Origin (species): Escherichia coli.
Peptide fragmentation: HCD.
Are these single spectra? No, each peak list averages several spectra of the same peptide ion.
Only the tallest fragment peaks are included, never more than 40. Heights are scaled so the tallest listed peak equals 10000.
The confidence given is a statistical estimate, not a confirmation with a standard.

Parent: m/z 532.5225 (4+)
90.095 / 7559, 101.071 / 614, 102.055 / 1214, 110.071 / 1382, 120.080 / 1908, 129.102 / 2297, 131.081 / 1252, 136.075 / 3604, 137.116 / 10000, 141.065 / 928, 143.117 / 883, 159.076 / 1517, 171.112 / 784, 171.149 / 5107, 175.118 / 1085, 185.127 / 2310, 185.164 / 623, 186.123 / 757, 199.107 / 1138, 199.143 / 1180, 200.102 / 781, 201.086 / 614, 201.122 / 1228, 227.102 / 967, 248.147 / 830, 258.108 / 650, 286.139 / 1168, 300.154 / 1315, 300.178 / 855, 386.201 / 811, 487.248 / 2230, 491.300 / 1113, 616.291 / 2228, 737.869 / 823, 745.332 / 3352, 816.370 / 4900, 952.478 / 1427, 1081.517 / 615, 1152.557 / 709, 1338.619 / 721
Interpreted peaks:
102.055  imm E
136.075  imm Y
171.149  a2
185.127  y1
199.143  b2
258.108  internal-ADA
286.139  internal-VAD
300.154  internal-ADL
386.201  y3
487.248  y4
616.291  y5
745.332  y6
816.370  y7
952.478  y8
1081.517  y9
1152.557  y10
1338.619  y12
Hits: {"VVADLYKADAEK[Label:13C(6)15N(2)]AEETSNR[Label:13C(6)15N(4)]": "99%"}
Modifications: a heavy SILAC label on K12 and a heavy SILAC label on R19; Monoisotopic mass: 2126.0610 Da; Matched intensity: 46%; Protein match: Protein YdgH (ydgH, P76177); Residues: 84-102; Organism: Escherichia coli